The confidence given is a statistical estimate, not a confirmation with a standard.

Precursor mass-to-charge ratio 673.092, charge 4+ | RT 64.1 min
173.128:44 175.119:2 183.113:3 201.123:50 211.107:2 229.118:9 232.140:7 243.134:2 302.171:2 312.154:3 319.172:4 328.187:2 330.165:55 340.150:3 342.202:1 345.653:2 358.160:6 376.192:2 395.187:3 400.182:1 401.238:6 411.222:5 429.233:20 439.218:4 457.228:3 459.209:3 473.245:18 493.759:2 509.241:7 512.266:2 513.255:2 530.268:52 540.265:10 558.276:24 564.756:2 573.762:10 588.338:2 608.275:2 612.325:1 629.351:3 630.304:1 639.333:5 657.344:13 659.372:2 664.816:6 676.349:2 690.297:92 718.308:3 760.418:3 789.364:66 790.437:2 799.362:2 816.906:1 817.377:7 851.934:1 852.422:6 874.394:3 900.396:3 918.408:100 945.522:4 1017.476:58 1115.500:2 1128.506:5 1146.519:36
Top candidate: unidentified
Precursor neutral mass: 2688.339 Da

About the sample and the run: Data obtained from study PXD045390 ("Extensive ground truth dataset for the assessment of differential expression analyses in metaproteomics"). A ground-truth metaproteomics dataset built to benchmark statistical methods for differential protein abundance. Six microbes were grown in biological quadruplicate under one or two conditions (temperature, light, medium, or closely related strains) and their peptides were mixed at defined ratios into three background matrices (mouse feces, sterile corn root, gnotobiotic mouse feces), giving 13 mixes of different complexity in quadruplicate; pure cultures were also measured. Cleavage enzyme: trypsin. Instrument: Orbitrap Exploris 480 (fragmentation by HCD).